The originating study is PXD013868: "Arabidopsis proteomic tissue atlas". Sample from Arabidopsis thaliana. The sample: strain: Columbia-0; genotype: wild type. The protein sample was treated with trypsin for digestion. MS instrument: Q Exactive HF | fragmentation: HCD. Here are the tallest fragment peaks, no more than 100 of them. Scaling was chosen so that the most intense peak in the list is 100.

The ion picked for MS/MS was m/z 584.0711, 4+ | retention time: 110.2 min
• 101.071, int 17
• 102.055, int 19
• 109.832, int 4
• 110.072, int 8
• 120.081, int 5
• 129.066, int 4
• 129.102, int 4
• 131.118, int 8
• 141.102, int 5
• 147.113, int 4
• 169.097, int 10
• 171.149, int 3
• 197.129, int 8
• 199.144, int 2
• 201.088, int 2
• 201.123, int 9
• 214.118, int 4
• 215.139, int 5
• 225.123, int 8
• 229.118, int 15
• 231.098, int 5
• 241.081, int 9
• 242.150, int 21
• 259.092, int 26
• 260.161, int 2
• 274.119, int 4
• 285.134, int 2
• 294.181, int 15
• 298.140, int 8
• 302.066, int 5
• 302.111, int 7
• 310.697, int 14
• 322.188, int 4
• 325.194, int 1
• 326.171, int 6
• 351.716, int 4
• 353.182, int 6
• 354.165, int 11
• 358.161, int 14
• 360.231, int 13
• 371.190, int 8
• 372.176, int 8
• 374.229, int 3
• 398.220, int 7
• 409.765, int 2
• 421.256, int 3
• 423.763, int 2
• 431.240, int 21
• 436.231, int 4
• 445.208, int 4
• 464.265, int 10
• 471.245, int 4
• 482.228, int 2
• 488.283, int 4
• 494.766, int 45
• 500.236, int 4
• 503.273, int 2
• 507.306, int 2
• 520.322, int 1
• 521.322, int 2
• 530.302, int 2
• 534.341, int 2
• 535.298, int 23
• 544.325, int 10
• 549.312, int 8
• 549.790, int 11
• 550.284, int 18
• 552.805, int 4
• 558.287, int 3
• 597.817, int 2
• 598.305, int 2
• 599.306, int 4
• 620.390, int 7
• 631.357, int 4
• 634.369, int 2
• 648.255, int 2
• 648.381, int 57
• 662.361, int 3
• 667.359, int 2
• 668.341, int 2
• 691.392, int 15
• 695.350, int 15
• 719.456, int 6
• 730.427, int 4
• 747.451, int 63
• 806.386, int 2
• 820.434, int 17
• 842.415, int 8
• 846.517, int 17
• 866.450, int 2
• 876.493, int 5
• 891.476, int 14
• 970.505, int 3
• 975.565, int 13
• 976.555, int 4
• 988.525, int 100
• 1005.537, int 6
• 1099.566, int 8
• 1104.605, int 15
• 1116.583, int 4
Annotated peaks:
imm Q: 101.071
imm E: 102.055
imm H: 110.072
imm F: 120.081
y1-18: 129.102
internal-PA-28: 141.102
y1: 147.113
internal-PA: 169.097
internal-VV-28: 171.149
internal-VV: 199.144
internal-AE: 201.088
internal-VE-28: 201.123
b2: 214.118
internal-VE: 229.118
internal-EE-28: 231.098
internal-EE-18: 241.081
internal-LQ: 242.150
internal-EE: 259.092
internal-HF: 285.134
y2: 294.181
internal-PAE: 298.140
internal-LHA: 322.188
internal-ELQ-18: 353.182
internal-EEL-18: 354.165
internal-VEE: 358.161
internal-ELQ: 371.190
internal-EEL: 372.176
b7^2: 374.229
internal-FLH: 398.220
internal-HALV: 421.256
b8^2: 423.763
y3: 431.240
internal-NLHA: 436.231
internal-PAEF: 445.208
b4: 464.265
internal-VEEL: 471.245
b9^2: 488.283
y8^2: 494.766
internal-EELQ: 500.236
a5: 507.306
b5: 535.298
y4: 544.325
y9-18^2: 549.790
y9-17^2: 550.284
b10^2: 552.805
a6: 620.390
b6-17: 631.357
b6: 648.381
y5: 691.392
internal-PAEFLH: 695.350
a7: 719.456
b7-17: 730.427
b7: 747.451
y6: 820.434
b8: 846.517
y7: 891.476
y8-18: 970.505
b9: 975.565
y8: 988.525
y9-17: 1099.566
b10: 1104.605
y9: 1116.583
Shortlist: {"VNLHALVVEELQPAEFLHFK": "99%"}
PTMs: none | Chemical formula: C110H169N27O29 | Calculated mass: 2332.2580 Da | Error: -1.1 ppm | Explained intensity: 83% | Cleavages seen: 17 of 19 | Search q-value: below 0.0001